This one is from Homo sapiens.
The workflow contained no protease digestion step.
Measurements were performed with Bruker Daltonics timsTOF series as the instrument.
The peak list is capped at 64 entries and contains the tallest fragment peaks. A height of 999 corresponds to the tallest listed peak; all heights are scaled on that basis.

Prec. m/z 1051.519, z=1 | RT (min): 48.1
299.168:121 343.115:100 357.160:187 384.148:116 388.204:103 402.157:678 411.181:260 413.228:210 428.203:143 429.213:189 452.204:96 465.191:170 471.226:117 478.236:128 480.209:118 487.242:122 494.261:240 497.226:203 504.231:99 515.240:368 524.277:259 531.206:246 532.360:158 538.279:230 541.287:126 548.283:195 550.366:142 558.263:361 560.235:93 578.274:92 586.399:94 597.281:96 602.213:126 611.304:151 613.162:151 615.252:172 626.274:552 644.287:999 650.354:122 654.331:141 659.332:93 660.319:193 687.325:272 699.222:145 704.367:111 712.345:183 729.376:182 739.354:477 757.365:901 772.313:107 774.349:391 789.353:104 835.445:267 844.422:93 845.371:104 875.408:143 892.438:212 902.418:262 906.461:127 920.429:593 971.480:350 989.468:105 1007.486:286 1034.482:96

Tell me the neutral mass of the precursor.
The m/z less the proton mass (1.00728), all multiplied by 1, is 1050.512 Da.

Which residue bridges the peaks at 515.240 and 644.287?
The residue mass of glutamate (E) is 129.043, which matches the gap of 129.047.

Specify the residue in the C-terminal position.
Leucine or isoleucine, L/I.

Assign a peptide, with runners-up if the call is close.
1. SEQGIELYL - 99%

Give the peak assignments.
835.445 is y7+ | 402.157 is b4+ | 515.240 is b5+ | 644.287 is b6+ | 757.365 is b7+ | 920.429 is b8+ | 384.148 is b4-H2O+ | 497.226 is b5-H2O+ | 626.274 is b6-H2O+ | 739.354 is b7-H2O+ | 902.418 is b8-H2O+ | 487.242 is a5+ | 729.376 is a7+ | 892.438 is a8+ | 1034.482 is prec-NH3+ | 299.168 is int QGI | 413.228 is int GIEL | 428.203 is int EQGI

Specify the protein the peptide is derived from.
Nucleotide-binding oligomerization domain-containing protein 2 (NOD2, Q9HC29), residues 448 to 456.

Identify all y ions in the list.
y7.

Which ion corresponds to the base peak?
At m/z 644.287: b6+, corresponding to the first 6 residues (SEQGIE), charge 1+.